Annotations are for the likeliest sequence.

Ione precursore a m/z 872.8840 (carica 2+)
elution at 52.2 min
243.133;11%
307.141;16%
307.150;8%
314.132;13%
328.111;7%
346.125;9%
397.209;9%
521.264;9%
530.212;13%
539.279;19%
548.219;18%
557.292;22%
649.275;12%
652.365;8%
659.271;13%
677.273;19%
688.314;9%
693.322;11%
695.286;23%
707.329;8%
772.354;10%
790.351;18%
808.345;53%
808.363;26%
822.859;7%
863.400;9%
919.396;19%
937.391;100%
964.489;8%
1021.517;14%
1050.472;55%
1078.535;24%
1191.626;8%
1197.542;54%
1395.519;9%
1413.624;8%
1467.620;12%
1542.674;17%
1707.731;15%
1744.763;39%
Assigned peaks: y2 307.141, y6 693.322, y7 808.345, y8 937.391, y9 1050.472, y10 1197.542, y12 1413.624, y13 1542.674, b5 548.219, b6 695.286, b7 808.363, b3-H2O 314.132, b5-H2O 530.212, b6-H2O 677.273, b7-H2O 790.351, b8-H2O 919.396, precursor 1744.763, LE internal 243.133, TED-H2O internal 328.111, TED internal 346.125
Peptide matches:
#1 TTEDTFLEDSAEVC[Carbamidomethyl]K | near certain, 99%
Monoisotopic mass: 1743.7509 Da | Intensity explained: 69% | Bonds covered: 8 of 14 | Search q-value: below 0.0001 | Neutral mass: 1743.753 Da

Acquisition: Enzymatic digestion was performed using trypsin. Source instrument: timsTOF Pro.